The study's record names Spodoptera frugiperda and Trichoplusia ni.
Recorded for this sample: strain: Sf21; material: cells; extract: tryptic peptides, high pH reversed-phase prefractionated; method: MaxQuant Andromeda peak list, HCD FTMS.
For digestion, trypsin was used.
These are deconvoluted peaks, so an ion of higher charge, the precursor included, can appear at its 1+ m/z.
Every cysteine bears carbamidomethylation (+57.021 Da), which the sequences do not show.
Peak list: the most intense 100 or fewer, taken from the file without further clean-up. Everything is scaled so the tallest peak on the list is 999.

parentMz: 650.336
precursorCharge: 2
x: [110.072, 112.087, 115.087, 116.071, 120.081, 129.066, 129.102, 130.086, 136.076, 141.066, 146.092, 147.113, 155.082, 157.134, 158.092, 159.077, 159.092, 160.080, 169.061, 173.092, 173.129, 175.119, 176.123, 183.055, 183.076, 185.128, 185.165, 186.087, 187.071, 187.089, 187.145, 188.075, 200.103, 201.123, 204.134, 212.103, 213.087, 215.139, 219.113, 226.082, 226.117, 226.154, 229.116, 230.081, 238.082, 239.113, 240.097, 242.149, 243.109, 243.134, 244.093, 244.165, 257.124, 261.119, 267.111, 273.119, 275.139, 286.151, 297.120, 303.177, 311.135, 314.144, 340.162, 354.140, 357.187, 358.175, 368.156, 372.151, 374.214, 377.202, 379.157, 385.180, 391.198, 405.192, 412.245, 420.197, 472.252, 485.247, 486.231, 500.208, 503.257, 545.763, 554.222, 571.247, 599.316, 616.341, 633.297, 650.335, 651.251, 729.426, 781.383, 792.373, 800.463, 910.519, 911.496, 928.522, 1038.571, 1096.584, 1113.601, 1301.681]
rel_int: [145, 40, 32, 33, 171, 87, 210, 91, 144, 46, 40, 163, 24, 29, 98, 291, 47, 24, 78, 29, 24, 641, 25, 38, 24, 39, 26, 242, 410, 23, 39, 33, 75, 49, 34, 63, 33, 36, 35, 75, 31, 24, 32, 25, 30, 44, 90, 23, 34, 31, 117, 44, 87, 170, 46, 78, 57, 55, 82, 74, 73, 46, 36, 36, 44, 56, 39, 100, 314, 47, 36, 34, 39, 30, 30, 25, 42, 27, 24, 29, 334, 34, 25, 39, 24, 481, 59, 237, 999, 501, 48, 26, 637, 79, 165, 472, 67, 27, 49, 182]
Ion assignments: 112.087 is Imm-R-NH3, 129.066 is int AG, 157.134 is int AL-CO, 158.092 is y1-NH3, 159.077 is a2, 160.080 is a2 iso1, 169.061 is b2-H2O, 175.119 is y1, 176.123 is y1 iso1, 185.128 is int AL, 186.087 is int GQ, 187.071 is b2, 187.089 is int GQ iso1, 188.075 is b2 iso1, 200.103 is int QA, 215.139 is int LE-CO, 226.082 is b3-H2O, 243.134 is int LE, 244.093 is b3, 257.124 is int QQ, 286.151 is y2-NH3, 303.177 is y2, 314.144 is int GQQ, 354.140 is b4-H2O, 357.187 is y3-NH3, 372.151 is b4, 374.214 is y3, 385.180 is int AGQQ, 485.247 is y4-H2O, 486.231 is y4-NH3, 500.208 is b5, 503.257 is y4, 554.222 is b6-NH3, 571.247 is b6, 599.316 is y5-NH3, 616.341 is y5, 650.335 is prec++, 729.426 is y6, 800.463 is y7, 910.519 is y8-H2O, 911.496 is y8-NH3, 928.522 is y8, 1038.571 is y9-H2O, 1096.584 is y10-NH3, 1113.601 is y10
Assignment: DAGQQALLEAQR (almost certain)
Modified residues: none
Elemental formula: C53H90N18O20
Bond coverage: 10 of 11
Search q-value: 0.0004